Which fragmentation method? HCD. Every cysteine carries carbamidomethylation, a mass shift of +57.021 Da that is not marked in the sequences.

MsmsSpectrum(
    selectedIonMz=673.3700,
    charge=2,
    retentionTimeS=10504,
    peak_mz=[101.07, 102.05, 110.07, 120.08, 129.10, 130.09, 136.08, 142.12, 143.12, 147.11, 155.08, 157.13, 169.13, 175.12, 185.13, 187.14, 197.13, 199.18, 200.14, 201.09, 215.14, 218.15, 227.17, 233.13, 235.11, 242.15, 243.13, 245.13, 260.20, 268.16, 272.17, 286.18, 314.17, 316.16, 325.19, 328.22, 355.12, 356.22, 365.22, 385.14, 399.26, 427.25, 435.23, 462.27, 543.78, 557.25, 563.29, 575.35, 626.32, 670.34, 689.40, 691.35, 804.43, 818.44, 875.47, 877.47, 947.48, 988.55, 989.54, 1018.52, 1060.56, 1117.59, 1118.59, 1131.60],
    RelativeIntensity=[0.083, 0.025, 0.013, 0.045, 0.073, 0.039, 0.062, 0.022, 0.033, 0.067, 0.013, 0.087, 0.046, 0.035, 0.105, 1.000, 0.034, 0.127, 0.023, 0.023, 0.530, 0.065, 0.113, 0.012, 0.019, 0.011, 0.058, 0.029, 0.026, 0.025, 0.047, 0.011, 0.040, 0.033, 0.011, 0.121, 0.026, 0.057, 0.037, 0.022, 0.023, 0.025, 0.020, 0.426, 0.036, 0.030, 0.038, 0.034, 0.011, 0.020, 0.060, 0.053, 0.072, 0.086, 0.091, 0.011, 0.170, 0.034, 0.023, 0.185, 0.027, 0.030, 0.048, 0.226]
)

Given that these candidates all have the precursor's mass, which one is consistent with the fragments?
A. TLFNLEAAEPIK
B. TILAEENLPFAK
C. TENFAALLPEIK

Answer: B
Matched b and y ions per candidate: 4 for A, 13 for B and 2 for C.

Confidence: almost certain, 99%
Fragment assignments: {"y1": 147.11, "y2": 218.15, "y3": 365.22, "y4": 462.27, "y5": 575.35, "y6": 689.40, "y7": 818.44, "y8": 947.48, "y9": 1018.52, "y10": 1131.60, "b2": 215.14, "b3": 328.22, "b4": 399.26, "y1-H2O": 129.10, "y1-NH3": 130.09, "y2-H2O": 200.14, "b2-H2O": 197.13, "a2": 187.14, "internal-LA-CO": 157.13, "internal-LA": 185.13, "internal-IL-CO": 199.18, "internal-AE": 201.09, "internal-IL": 227.17, "internal-PF": 245.13, "internal-LAE": 314.17, "internal-PFA": 316.16, "internal-NLP": 325.19, "internal-ILAE": 427.25, "immonium E": 102.05, "immonium F": 120.08}